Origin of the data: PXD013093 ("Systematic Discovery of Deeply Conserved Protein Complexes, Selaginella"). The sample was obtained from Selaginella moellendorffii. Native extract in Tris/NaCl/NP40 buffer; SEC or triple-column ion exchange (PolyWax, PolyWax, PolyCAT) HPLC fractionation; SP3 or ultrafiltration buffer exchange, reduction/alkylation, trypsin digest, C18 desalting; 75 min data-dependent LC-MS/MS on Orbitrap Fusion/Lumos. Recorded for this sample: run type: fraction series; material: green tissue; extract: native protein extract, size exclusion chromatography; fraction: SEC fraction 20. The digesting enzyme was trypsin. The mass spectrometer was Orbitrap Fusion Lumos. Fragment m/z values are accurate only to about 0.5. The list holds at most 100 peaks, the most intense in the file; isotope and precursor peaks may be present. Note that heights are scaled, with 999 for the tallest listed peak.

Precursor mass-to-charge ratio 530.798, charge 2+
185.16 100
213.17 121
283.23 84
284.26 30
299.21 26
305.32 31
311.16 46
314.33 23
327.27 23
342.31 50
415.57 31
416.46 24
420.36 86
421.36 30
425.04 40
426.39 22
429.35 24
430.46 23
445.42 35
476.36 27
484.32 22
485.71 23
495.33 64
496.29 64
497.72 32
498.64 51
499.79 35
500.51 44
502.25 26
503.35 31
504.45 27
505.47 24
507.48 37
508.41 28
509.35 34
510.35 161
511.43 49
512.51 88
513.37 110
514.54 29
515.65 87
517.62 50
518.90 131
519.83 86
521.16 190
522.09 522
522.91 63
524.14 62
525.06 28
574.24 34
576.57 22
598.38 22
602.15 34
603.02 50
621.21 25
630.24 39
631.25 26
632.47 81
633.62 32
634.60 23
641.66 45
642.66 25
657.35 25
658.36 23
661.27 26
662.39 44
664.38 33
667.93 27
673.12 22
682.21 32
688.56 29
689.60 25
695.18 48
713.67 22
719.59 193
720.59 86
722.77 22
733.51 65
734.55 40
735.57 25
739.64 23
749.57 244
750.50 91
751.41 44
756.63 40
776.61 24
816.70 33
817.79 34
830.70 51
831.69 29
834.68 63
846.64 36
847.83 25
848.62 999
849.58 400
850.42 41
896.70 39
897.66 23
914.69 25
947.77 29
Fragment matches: y8 at 848.62, prec-H2O^2+ at 522.09, y8 isotope at 849.58, y7 at 719.59, b5-H2O at 510.35, b2 at 213.17, a2 at 185.16, y4 at 420.36, y7 isotope at 720.59, y6 at 632.47, b3 at 342.31, b5-H2O isotope at 511.43, b6 at 641.66, b7 at 756.63, b9-H2O at 896.70, y6 isotope at 633.62, y3 at 305.32, y4 isotope at 421.36, b9 at 914.69, b4 at 429.35, b9-H2O isotope at 897.66, a3 at 314.33
Likeliest peptide: LVESVLDSAK
Estimated confidence: 0.99
Elemental formula: C46H81N11O17 | Monoisotopic mass: 1059.5812 Da | Bonds covered: 6 of 9 | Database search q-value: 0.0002